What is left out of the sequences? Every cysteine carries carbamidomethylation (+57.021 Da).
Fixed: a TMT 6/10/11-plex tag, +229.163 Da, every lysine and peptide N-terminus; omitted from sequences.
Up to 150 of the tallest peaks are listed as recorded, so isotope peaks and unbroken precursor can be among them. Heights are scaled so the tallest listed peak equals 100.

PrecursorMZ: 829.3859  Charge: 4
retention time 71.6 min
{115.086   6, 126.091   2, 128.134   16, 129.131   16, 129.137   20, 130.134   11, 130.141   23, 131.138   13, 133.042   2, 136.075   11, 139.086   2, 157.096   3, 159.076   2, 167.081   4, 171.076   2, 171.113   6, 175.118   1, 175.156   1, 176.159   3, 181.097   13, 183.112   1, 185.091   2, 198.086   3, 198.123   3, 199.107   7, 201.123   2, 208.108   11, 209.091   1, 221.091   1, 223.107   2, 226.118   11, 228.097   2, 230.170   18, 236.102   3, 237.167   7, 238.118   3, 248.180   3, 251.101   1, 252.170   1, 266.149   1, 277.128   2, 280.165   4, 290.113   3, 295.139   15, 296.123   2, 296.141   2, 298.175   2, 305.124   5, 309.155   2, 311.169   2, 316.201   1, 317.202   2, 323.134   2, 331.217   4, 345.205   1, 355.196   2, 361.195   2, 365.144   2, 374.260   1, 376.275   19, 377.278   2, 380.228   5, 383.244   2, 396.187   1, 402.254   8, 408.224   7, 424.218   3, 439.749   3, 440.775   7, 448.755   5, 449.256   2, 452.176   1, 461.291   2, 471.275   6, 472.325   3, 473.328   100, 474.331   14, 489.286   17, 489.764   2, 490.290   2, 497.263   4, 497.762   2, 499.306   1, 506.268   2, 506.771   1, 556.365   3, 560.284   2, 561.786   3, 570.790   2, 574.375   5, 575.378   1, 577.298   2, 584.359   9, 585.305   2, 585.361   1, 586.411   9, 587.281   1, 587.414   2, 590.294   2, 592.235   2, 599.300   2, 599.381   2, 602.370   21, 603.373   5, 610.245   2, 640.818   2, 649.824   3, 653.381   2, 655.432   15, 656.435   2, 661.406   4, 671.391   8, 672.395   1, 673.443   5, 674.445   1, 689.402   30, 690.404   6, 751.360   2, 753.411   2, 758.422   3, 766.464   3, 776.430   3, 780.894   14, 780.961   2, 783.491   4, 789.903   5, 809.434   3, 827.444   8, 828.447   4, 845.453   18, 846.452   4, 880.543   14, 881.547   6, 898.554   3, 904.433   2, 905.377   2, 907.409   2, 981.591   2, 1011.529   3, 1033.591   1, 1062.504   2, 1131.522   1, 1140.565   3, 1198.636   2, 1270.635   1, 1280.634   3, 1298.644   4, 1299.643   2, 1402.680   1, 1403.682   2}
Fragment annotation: 376.275 = y1+; 473.328 = y2+; 237.167 = y2++; 586.411 = y3+; 753.411 = y4+; 489.764 = y6++; 331.217 = b1+; 402.254 = b2+; 489.286 = b3+; 602.370 = b4+; 689.402 = b5+; 776.430 = b6+; 655.432 = y4-H3PO4+; 783.491 = y5-H3PO4+; 880.543 = y6-H3PO4+; 440.775 = y6-H3PO4++; 981.591 = y7-H3PO4+; 1198.636 = y9-H3PO4+; 471.275 = b3-H2O+; 584.359 = b4-H2O+; 671.391 = b5-H2O+; 758.422 = b6-H2O+; 845.453 = b7-H3PO4+; 374.260 = a2+; 461.291 = a3+; 574.375 = a4+; 661.406 = a5+; 157.096 = internal VG; 159.076 = internal AS; 167.081 = internal PS-H2O; 171.113 = internal TP-CO; 181.097 = internal TP-H2O; 183.112 = internal SI-H2O; 185.091 = internal PS; 198.123 = internal PQ-CO; 199.107 = internal TP; 201.123 = internal SI; 221.091 = internal YG; 223.107 = internal SY-CO; 226.118 = internal PQ; 251.101 = internal SY; 280.165 = internal PTV-H2O; 298.175 = internal PTV; 355.196 = internal PTVG; 365.144 = internal GSYG; 133.042 = immonium C(cam); 136.075 = immonium Y; 230.170 = whole tag; 128.134 = tag reporter; 129.131 = tag reporter; 129.137 = tag reporter; 130.134 = tag reporter; 130.141 = tag reporter; 131.138 = tag reporter; 377.278 = y1+ isotope; 474.331 = y2+ isotope; 490.290 = b3+ isotope; 575.378 = a4+ isotope; 585.361 = b4-H2O+ isotope; 587.414 = y3+ isotope; 603.373 = b4+ isotope; 656.435 = y4-H3PO4+ isotope; 672.395 = b5-H2O+ isotope; 690.404 = b5+ isotope; 846.452 = b7-H3PO4+ isotope; 881.547 = y6-H3PO4+ isotope
Proposed peptides:
1) TASISSS[+79.9663]PSEGTPTVGSYGCTPQS[+79.9663]LPK [likely]
2) TASISSSPSEGT[+79.9663]PTVGSYGCTPQS[+79.9663]LPK [unlikely]
Localization is not certain.
Source protein: La-related protein 1 (LARP1, Q6PKG0) | Taxon: Homo sapiens | Observed mass: 3313.514 Da

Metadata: The sample was prepared from Homo sapiens. Enzyme: trypsin. Spectrometer: Q Exactive.